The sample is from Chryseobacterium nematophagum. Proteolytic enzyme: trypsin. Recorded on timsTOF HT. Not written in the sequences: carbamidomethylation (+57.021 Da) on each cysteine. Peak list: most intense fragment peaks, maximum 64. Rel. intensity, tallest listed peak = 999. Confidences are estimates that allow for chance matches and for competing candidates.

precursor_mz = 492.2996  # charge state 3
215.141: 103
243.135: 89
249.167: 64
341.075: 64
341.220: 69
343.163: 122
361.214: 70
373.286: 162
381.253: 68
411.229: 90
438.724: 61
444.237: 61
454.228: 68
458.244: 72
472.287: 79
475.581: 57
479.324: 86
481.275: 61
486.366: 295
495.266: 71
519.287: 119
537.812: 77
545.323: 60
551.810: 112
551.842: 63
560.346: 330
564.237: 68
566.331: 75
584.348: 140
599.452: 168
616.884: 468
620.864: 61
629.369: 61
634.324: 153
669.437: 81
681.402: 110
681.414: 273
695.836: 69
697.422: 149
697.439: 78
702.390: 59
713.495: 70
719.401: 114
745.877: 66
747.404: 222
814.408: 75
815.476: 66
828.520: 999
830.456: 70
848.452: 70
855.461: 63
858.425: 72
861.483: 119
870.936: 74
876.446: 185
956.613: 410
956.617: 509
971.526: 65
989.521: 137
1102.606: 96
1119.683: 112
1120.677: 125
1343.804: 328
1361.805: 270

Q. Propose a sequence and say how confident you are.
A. LELYKDNLLLLK
Probability: 99%
Next best: none found

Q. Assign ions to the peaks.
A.
828.52,y7
616.88,y10(2+)
956.61,y8
560.35,y9(2+)
1343.80,y11-H2O
486.37,y4
1361.81,y11
876.45,b7
599.45,y5
373.29,y3
989.52,b8
1120.68,y9+i
343.16,internal DNL
519.29,b4
551.81,b9(2+)
1119.68,y9
681.40,y11(2+)
215.14,a2
1102.61,b9
243.14,b2
858.43,b7-H2O
495.27,b8(2+)
713.50,y6
848.45,a7
341.22,internal NLL
971.53,b8-H2O
438.72,b7(2+)
629.37,b5-H2O